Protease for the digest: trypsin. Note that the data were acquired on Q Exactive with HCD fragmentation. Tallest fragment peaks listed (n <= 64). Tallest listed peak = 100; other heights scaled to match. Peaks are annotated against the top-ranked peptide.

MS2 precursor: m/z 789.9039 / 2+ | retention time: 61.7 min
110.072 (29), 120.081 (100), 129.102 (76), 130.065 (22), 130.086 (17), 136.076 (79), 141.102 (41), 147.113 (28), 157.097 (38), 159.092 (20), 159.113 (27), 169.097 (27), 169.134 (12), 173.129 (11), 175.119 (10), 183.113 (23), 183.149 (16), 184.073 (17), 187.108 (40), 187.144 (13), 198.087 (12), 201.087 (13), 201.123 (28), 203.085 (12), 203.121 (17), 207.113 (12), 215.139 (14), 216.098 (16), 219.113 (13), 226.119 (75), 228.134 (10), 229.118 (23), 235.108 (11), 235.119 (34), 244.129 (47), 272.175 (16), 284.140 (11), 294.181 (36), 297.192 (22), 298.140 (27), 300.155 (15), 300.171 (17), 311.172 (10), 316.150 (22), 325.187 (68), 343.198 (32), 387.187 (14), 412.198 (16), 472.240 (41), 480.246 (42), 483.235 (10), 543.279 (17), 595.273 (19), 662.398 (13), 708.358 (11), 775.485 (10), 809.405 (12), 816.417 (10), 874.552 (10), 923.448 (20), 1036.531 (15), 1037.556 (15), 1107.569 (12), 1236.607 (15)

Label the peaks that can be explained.
y1 (147.113), y2 (294.181), y4 (480.246), y5 (595.273), y6 (708.358), y7 (809.405), y8 (923.448), y9 (1036.531), y10 (1107.569), y11 (1236.607), b1 (157.097), b2 (244.129), b3 (343.198), b4 (472.240), b5 (543.279), y1-NH3 (130.086), b2-H2O (226.119), b3-H2O (325.187), a1 (129.102), internal SV-CO (159.113), internal SV-H2O (169.097), internal SV (187.108), internal TL-CO (187.144), internal NT-H2O (198.087), internal EA (201.087), internal VE-CO (201.123), internal TL (215.139), internal NT (216.098), internal LN (228.134), internal VE (229.118), internal SVE-H2O (298.140), internal VEA (300.155), internal SVE (316.150), internal SVEA (387.187), imm(F) (120.081)

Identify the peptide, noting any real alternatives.
* (carb)-LSVEALNTLDGEFK (probable, 90%)